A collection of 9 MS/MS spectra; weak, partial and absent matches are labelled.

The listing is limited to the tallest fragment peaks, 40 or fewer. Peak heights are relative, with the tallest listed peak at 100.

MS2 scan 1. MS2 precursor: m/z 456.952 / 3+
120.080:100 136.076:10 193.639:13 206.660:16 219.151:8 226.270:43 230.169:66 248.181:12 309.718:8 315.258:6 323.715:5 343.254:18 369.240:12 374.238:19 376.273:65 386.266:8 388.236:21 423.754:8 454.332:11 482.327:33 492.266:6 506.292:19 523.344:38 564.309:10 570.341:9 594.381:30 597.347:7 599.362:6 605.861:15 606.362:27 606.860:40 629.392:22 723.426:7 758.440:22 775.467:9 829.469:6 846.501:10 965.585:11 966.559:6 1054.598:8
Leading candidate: (tmt)-RIFEAFK(tmt)
Confidence: near certain
Peak annotations:
mz,ion
120.080,immonium F
230.169,cleaved tag
376.273,y1
523.344,y2
482.327,b2-NH3
594.381,y3
629.392,b3-NH3
758.440,b4-NH3
388.236,b4++
193.639,b1++
846.501,b5
775.467,b4
423.754,b5++
386.266,b1
723.426,y4
829.469,b5-NH3
323.715,b3++

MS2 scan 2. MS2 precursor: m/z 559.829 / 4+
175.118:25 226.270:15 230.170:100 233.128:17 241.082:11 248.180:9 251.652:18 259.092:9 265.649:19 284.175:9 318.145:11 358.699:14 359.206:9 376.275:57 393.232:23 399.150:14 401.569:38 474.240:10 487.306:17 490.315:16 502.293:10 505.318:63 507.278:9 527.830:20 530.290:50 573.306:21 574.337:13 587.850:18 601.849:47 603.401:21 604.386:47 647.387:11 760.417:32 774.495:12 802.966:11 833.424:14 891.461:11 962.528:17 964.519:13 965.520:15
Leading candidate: (tmt)-YHVSEK(tmt)PYGIVEK(tmt)
Confidence: near certain
Peak annotations:
mz,ion
230.170,cleaved tag
505.318,y2
376.275,y1
530.290,b2
601.849,b6++
604.386,y3
401.569,b6+++
760.417,b9++
393.232,b1
265.649,b2++
487.306,y2-H2O
358.699,b4++
574.337,internal SEK(tmt)
774.495,y5
318.145,internal PYG
502.293,a2
507.278,b9+++

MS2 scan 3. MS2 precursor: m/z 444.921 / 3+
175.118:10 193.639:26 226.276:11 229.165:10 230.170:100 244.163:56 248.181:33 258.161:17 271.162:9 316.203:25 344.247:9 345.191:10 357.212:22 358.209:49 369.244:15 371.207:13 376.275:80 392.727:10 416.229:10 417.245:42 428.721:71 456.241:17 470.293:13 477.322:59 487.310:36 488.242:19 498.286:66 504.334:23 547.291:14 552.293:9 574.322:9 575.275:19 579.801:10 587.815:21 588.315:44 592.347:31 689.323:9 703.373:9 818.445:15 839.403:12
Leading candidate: (tmt)-REPEDTK(tmt)
Confidence: near certain
Peak annotations:
mz,ion
230.170,cleaved tag
376.275,y1
428.721,b5++
498.286,b2-NH3
477.322,y2
592.347,y3
193.639,b1++
258.161,b2++
818.445,y5
371.207,b4++
839.403,b5-NH3

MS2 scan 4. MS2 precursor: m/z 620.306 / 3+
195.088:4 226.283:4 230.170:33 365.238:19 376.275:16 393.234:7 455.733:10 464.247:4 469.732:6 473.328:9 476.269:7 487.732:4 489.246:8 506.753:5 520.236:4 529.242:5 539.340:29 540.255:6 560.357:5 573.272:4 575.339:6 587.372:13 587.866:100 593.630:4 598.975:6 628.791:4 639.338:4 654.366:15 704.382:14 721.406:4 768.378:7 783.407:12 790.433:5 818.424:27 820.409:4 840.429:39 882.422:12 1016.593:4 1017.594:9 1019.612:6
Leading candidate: (tmt)-YM(ox)VENHGEDYK(tmt)
Confidence: near certain
Peak annotations:
mz,ion
840.429,y5
230.170,cleaved tag
539.340,y2
818.424,b5-CH4SO
365.238,a1
376.275,y1
654.366,y3
704.382,b4-CH4SO
783.407,y4
882.422,b5
489.246,y6++
768.378,b4
476.269,b2-CH4SO
393.234,b1
575.339,b3-CH4SO
598.975,precursor-CH4SO+++
639.338,b3

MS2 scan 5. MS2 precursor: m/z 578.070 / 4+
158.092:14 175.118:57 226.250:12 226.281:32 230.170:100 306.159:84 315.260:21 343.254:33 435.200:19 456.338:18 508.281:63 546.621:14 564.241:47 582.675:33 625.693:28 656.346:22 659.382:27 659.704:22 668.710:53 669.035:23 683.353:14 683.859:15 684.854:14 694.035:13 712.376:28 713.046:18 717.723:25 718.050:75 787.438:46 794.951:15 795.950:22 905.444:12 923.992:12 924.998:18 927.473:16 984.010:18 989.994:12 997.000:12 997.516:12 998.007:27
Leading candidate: (tmt)-IISEDEK(tmt)K(tmt)DEEMR
Confidence: near certain
Peak annotations:
mz,ion
230.170,cleaved tag
306.159,y2
508.281,y8+++
175.118,y1
668.710,b11+++
564.241,y4
787.438,b5
343.254,b1
582.675,b9+++
625.693,b10+++
656.346,y12+++
315.260,a1
435.200,y3
984.010,y12++
456.338,b2
927.473,y11++
158.092,y1-NH3
546.621,y9+++

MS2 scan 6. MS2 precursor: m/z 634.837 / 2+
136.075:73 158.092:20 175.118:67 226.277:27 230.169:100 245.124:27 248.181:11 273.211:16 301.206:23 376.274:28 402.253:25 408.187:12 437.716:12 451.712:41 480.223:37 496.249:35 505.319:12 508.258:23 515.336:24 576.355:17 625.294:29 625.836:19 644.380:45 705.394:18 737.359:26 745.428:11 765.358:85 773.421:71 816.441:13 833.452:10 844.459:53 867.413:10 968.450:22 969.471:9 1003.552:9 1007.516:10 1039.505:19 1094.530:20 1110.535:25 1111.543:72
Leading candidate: (tmt)-ATIEEAYSR
Confidence: near certain
Peak annotations:
mz,ion
230.169,cleaved tag
136.075,immonium Y
773.421,b5
175.118,y1
844.459,b6
644.380,b4
496.249,y4
625.294,y5
245.124,y2-NH3
402.253,b2
515.336,b3
301.206,b1
158.092,y1-NH3
625.836,precursor-H2O++
273.211,a1
408.187,y3-NH3
745.428,a5
867.413,y7
1007.516,b7

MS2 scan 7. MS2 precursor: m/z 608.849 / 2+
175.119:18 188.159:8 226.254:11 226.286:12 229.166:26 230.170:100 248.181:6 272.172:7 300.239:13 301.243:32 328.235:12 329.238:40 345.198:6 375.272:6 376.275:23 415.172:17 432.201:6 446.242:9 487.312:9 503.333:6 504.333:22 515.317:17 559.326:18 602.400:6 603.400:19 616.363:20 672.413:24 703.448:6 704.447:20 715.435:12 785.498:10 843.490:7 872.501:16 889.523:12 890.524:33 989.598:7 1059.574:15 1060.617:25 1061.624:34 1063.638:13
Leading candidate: (tmt)-DTIIIPC(cam)R
Confidence: likely
Alternative assignments: (tmt)-DTLILPC(cam)R - long shot
Leucine and isoleucine cannot be told apart here.
Peak annotations under the best match:
mz,ion
230.170,cleaved tag
672.413,b4
175.119,y1
559.326,b3
415.172,y3-NH3
872.501,y7
785.498,b5
446.242,b2
345.198,b1
432.201,y3

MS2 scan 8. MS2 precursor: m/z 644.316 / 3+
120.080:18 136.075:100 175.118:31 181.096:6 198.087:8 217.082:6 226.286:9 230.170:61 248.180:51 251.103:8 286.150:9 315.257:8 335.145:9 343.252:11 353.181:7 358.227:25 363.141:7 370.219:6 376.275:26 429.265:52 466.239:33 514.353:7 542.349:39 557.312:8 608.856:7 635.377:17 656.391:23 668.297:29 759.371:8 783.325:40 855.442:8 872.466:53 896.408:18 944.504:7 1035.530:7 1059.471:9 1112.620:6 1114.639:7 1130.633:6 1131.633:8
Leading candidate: (tmt)-QALNTDYLDSDYQR
Confidence: near certain
Peak annotations:
mz,ion
136.075,immonium Y
230.170,cleaved tag
872.466,b6
429.265,b2
783.325,y6
542.349,b3
466.239,y3
175.118,y1
668.297,y5
358.227,b1
656.391,b4
896.408,y7
1059.471,y8
286.150,y2-NH3
855.442,b6-NH3
1035.530,b7
514.353,a3
217.082,internal TD

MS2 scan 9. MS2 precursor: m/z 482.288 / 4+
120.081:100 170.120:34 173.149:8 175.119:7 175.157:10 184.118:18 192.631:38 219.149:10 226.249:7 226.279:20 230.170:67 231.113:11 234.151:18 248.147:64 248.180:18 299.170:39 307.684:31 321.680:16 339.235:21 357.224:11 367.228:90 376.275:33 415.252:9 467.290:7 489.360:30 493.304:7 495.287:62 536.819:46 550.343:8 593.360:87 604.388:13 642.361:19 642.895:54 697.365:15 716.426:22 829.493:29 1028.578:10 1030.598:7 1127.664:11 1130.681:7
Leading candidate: (tmt)-HQFVLSRPQDLK(tmt)
Confidence: near certain
Peak annotations:
mz,ion
120.081,immonium F
367.228,b1
593.360,y8++
230.170,cleaved tag
248.147,b2++
495.287,b2
642.895,y9++
536.819,y7++
376.275,y1
489.360,y2
829.493,y5
716.426,y10++
339.235,a1
642.361,b3
184.118,b1++
321.680,b3++
604.388,y3
357.224,internal LSR
415.252,y5++
493.304,y6++
467.290,a2

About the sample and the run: Sample organism: Homo sapiens. Sample conditions: strain: SaOS-2; material: osteosarcoma cells; tmt mix: MST4 overexpression and empty vector control, three replicates each. Proteins were cut into peptides with trypsin. Acquired on Orbitrap Fusion with HCD.